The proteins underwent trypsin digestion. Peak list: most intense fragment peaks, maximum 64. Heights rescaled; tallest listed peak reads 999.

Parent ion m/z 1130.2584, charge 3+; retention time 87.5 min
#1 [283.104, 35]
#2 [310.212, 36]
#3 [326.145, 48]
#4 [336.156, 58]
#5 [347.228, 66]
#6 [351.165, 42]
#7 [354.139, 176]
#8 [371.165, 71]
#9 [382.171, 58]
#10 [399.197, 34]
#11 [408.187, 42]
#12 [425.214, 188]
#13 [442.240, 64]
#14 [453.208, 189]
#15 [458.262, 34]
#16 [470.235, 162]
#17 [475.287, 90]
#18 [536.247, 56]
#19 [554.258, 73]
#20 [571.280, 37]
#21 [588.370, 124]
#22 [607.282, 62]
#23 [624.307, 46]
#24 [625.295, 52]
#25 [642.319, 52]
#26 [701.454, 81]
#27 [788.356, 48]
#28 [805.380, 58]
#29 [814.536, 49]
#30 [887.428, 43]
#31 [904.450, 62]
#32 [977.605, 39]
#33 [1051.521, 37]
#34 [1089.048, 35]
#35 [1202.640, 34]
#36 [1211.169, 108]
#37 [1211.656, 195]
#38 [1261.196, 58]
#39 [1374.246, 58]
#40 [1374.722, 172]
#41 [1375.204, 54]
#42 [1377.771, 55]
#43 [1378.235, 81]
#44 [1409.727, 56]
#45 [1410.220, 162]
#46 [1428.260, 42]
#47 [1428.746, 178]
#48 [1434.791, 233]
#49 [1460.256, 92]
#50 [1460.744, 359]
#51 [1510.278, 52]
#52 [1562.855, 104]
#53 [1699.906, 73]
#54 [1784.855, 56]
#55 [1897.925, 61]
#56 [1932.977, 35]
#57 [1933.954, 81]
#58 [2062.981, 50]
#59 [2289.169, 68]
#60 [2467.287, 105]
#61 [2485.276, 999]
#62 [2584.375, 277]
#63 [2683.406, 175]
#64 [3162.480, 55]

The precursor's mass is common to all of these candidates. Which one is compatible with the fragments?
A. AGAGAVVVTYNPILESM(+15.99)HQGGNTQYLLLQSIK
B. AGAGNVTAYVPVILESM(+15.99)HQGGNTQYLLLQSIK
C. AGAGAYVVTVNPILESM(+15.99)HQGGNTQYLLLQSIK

B, which is AGAGNVTAYVPVILESM(+15.99)HQGGNTQYLLLQSIK.

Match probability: 0.99
Fragment assignments: 310.212: internal PVI; 336.156: internal TAY; 347.228: y3; 354.139: b5-NH3; 371.165: b5; 442.240: a6; 453.208: b6-NH3; 458.262: y4-NH3; 470.235: b6; 475.287: y4; 554.258: b7-NH3; 571.280: b7; 588.370: y5; 624.307: b8-H2O; 625.295: b8-NH3; 642.319: b8; 701.454: y6; 788.356: b9-NH3; 805.380: b9; 814.536: y7; 887.428: b10-NH3; 904.450: b10; 977.605: y8; 1377.771: y12; 1409.727: y25^2; 1410.220: y25^2+i; 1428.260: y26-CH4SO^2; 1434.791: y13; 1460.256: y26^2; 1562.855: y14; 1699.906: y15; 1933.954: y17; 2289.169: y20; 2467.287: y22-H2O; 2584.375: y23